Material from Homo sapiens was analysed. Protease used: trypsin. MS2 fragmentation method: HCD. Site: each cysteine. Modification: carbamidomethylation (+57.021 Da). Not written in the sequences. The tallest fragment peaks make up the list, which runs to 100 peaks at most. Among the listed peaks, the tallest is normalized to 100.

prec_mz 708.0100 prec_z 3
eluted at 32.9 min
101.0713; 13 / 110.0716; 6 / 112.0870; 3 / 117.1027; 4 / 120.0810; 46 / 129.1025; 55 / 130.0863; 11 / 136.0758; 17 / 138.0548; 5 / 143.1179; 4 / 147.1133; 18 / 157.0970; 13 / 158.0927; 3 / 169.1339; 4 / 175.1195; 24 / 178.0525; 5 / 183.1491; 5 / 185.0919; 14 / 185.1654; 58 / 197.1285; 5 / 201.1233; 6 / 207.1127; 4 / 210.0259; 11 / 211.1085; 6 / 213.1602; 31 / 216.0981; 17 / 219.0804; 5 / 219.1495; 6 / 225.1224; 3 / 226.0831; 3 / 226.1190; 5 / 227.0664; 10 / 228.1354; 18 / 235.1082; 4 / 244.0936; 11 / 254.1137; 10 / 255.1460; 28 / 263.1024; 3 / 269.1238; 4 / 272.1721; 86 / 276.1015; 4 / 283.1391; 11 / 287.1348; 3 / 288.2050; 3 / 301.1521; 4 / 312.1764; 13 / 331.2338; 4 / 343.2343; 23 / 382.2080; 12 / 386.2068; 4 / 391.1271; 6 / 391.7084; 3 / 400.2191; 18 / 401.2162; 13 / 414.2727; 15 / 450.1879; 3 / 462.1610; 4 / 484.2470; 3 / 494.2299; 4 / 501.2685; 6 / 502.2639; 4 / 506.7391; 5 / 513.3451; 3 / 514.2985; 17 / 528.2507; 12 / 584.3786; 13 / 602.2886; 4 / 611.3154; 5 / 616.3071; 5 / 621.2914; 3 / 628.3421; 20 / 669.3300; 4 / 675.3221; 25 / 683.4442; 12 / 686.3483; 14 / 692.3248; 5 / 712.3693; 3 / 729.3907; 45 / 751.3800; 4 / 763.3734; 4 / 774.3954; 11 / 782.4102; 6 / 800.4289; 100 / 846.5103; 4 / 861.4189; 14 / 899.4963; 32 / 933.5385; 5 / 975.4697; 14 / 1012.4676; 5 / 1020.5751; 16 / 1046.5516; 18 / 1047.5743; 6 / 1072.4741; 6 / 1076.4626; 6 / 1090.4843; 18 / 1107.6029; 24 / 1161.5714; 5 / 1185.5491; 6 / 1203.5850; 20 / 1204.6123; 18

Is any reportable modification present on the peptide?
Yes, it is modified: oxidation on M8.

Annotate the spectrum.
mz,ion
175.1195,y1 +R
272.1721,y2 +P
401.2162,y3 +E
514.2985,y4 +L
628.3421,y5 +N
729.3907,y6 +T
800.4289,y7 +A
899.4963,y8 +V
301.1521,b3 +GDK
400.2191,b4 +V
501.2685,b5 +T
686.3483,b7 +NA
1076.4626,b10 +M(ox)QD
861.4189,b16++
158.0927,y1-NH3
255.1460,y2-NH3
611.3154,y5-NH3
712.3693,y6-NH3
782.4102,y7-H2O
391.7084,y7-H2O++
283.1391,b3-H2O
382.2080,b4-H2O
484.2470,b5-NH3
1012.4676,b10-CH4SO
201.1233,internal VT
216.0981,internal TN
219.0804,internal AM(ox)
228.1354,internal NL
235.1082,internal DF-CO
244.0936,internal QD
263.1024,internal DF
269.1238,internal TNA-H2O
276.1015,internal M(ox)Q
287.1348,internal TNA
386.2068,internal VTNA
391.1271,internal M(ox)QD
101.0713,immonium Q
112.0870,immonium R-NH3
120.0810,immonium F

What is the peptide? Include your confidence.
GDKVTNAM(ox)QDFVATNLEPR (0.99)

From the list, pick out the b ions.
b3, b4, b5, b7, b10 and b16.

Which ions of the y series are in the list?
y1, y2, y3, y4, y5, y6, y7 and y8.